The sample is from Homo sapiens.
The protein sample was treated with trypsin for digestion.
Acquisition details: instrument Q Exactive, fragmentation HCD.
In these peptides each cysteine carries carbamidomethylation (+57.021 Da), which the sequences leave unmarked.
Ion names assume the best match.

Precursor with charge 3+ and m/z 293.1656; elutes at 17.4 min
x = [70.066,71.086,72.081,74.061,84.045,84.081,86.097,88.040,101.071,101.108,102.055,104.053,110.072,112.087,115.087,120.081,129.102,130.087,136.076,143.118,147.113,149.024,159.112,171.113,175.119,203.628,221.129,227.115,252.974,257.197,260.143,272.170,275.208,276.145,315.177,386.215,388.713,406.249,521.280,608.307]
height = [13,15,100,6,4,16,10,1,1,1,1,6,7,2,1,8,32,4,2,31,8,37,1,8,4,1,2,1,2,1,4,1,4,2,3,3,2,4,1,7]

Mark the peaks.
mz,ion
72.081,imm(V)
74.061,y1(2+)
84.081,imm(K-17)
88.040,imm(D)
101.108,imm(K)
104.053,imm(M)
129.102,y1-18
130.087,y1-17
143.118,a2
147.113,y1
171.113,b2
203.628,y3(2+)
257.197,y2-18
260.143,y7(3+)
275.208,y2
406.249,y3
521.280,y4
608.307,y5

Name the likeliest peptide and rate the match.
VAVSDMKK
Estimated confidence: almost certain, 99%